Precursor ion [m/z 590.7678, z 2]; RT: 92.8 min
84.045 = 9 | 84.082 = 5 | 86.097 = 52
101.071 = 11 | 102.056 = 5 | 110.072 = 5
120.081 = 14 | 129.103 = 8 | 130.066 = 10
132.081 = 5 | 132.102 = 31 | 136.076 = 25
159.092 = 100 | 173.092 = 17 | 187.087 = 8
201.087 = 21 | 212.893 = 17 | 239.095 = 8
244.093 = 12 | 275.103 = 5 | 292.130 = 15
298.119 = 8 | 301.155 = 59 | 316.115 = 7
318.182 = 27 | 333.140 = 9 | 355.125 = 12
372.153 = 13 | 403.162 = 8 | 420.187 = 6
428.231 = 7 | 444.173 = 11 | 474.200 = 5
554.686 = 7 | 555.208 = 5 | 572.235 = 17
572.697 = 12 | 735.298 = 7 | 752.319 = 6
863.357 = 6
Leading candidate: AEDQQYQWL, almost certain
Calculated monoisotopic mass: 1179.5197 Da; Precursor error: +1.2 ppm; Intensity explained: 66%; Backbone bonds with an ion: 7 of 8; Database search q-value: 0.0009; Source protein: Proteasome assembly chaperone 1 (PSMG1, O95456); Location: 142-150; Observed mass: 1179.521 Da
What each peak is: 159.092: immonium W, 86.097: immonium L/I, 132.102: y1, 318.182: y2, 136.076: immonium Y, 201.087: b2, 173.092: a2, 572.235: b5, 292.130: int(QY), 372.153: int(DQQ), 244.093: int(DQ), 444.173: b4, 101.071: immonium Q, 84.045: immonium E-H2O, 428.231: y3-H2O, 735.298: b6, 316.115: b3, 420.187: int(QQY), 863.357: b7, 555.208: b5-NH3, 102.056: immonium E

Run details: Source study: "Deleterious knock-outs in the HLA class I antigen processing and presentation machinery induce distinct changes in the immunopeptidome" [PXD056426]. Organism(s): Homo sapiens. The sample: strain: HAP1; material: cultured cells; extract: HLA class I immunopeptides (W6/32 immunoprecipitation). Which protease was used? None; the peptides were measured undigested. Peptides were fragmented with HCD and the spectra were recorded on Q Exactive HF.